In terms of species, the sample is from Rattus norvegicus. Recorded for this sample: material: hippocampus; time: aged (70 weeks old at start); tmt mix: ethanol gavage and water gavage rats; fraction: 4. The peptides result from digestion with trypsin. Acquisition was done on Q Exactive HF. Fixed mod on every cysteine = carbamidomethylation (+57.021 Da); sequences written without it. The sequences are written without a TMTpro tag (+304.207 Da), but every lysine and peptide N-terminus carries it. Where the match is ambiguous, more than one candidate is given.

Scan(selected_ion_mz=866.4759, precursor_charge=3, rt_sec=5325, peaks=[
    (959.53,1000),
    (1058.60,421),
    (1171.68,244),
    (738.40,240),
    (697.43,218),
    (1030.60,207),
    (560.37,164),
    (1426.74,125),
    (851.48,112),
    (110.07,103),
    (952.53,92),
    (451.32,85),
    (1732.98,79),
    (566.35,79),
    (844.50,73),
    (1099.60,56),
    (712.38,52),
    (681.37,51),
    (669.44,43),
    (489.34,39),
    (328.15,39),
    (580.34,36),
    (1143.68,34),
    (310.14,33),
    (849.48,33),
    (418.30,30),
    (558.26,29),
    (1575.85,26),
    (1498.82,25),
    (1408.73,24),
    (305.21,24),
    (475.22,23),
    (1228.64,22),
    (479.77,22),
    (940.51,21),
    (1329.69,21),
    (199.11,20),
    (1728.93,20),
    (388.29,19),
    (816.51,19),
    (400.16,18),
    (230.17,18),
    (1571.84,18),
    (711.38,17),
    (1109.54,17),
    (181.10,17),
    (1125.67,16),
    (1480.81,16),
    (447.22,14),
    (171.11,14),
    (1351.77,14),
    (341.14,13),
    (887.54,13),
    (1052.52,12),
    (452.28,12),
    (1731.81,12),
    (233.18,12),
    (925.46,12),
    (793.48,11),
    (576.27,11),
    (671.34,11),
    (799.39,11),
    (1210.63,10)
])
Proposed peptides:
1. IAAHFDVLPTEFTLGDDK (0.99)
Modified residues: only the fixed ones
Formula: C107[13C]14H187N23[15N]4O35
Precursor error: +1.0 ppm
Explained intensity: 88%
Bonds covered: 17 of 17
Precursor neutral mass: 2596.406 Da
Specificity: one end was not made by the enzyme
Order taken from the database: none
Annotation:
ion	m/z
immonium H	110.07
internal-LG	171.11
internal-PT-H2O	181.10
internal-PT	199.11
whole tag	305.21
internal-PTE-H2O	310.14
internal-PTE	328.15
internal-HFD	400.16
b1	418.30
y1	451.32
internal-PTEF	475.22
b2	489.34
b3	560.37
y2	566.35
internal-PTEFT	576.27
a4	669.44
y3	681.37
b4	697.43
y4	738.40
a5	816.51
b5	844.50
y5	851.48
y6	952.53
b6	959.53
a7	1030.60
b7	1058.60
y7	1099.60
a8	1143.68
b8	1171.68
y8-H2O	1210.63
y8	1228.64
y9	1329.69
b10-H2O	1351.77
y10-H2O	1408.73
y10	1426.74
b11-H2O	1480.81
b11	1498.82
b13-H2O	1728.93